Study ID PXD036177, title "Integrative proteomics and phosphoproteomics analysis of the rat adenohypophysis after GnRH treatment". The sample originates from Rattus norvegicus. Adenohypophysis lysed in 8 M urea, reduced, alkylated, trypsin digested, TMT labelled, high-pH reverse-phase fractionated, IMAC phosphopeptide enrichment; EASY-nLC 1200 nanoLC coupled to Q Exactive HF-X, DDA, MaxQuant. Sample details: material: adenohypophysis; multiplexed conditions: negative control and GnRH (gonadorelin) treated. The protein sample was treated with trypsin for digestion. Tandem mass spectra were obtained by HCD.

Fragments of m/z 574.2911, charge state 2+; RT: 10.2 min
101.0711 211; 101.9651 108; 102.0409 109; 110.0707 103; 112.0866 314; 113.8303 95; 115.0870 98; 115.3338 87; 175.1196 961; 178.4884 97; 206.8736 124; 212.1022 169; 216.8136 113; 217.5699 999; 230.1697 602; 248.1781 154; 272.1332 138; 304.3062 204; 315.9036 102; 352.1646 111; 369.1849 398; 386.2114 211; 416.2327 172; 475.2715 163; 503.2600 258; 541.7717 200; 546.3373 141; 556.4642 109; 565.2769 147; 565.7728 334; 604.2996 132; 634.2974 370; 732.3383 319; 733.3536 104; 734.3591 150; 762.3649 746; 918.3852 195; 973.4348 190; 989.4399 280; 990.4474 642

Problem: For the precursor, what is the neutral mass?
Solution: Applying (m/z − 1.00728) × 2 yields 1146.568 Da.

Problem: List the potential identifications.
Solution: (tmt)-GESMQPNR 0.95

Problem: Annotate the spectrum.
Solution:
ion	m/z
y_1	175.12
b_5	762.36
tag ion	230.17
y_3-NH3	369.18
b_4	634.30
p-NH3++	565.77
y_6	732.34
Imm-R-NH3	112.09
b_3	503.26
y_3	386.21
Imm-Q	101.07
b_7	973.43
b_2	416.23
int(PN)	212.10
a_3	475.27
a_5	734.36
p-H2O++	565.28
y_2-NH3	272.13

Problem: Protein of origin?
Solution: Eukaryotic translation initiation factor 3 subunit G (Eif3g, Q5RK09), residues 226 to 233.

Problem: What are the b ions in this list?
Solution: b2, b3, b4, b5 and b7.